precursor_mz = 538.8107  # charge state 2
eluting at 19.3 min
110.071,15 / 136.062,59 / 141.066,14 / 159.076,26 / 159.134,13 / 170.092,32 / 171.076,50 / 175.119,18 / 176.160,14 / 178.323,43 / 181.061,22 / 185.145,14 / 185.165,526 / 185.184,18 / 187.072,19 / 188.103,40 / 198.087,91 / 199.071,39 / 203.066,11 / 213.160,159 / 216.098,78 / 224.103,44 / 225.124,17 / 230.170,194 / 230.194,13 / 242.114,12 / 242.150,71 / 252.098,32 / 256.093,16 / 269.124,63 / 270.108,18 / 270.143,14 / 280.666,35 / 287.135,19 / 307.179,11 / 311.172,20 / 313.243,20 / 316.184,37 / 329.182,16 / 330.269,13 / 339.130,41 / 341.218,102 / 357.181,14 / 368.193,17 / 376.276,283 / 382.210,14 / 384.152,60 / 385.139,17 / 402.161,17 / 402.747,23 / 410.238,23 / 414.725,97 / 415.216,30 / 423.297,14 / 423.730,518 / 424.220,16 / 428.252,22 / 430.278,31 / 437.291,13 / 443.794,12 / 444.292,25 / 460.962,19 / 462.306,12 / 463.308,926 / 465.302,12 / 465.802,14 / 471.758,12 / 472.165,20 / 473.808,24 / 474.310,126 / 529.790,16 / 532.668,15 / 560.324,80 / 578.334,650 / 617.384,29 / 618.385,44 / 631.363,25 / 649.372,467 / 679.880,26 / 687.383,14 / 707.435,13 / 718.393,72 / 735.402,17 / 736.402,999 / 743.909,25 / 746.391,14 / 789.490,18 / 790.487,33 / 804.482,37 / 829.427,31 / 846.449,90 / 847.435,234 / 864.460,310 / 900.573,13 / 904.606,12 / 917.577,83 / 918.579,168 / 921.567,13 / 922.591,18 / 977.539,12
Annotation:
141.07  int SA-H2O
159.08  int SA
185.17  a2
187.07  int AD
188.10  int QS-CO
198.09  int QS-H2O
203.07  int DS
213.16  b2
216.10  int QS
230.17  cleaved tag
242.15  int IQ
269.12  int QSA-H2O
287.14  int QSA
311.17  int IQS-H2O
316.18  y4-H2O(2+)
329.18  int IQS
341.22  b3
376.28  y1
402.16  int QSAD
410.24  b4-H2O
423.73  y6-H2O(2+)
424.22  y6-NH3(2+)
428.25  b4
463.31  y2
560.32  y3-H2O
578.33  y3
631.36  y4-H2O
649.37  y4
718.39  y5-H2O
736.40  y5
846.45  y6-H2O
847.44  y6-NH3
864.46  y6
977.54  y7
Putative IDs:
#1 VIQSADSK[+229.1629], very strong
Modified residues: a TMT 6/10/11-plex tag on K8 | Bonds covered: 7 of 7 | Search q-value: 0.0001 | Order taken from the database: none

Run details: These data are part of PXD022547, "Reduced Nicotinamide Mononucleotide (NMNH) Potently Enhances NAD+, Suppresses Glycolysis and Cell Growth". The sample was taken from Homo sapiens. Experimental condition: material: cultured cells. Protein cleavage by trypsin. Instrument and fragmentation method: Orbitrap Fusion Lumos, HCD.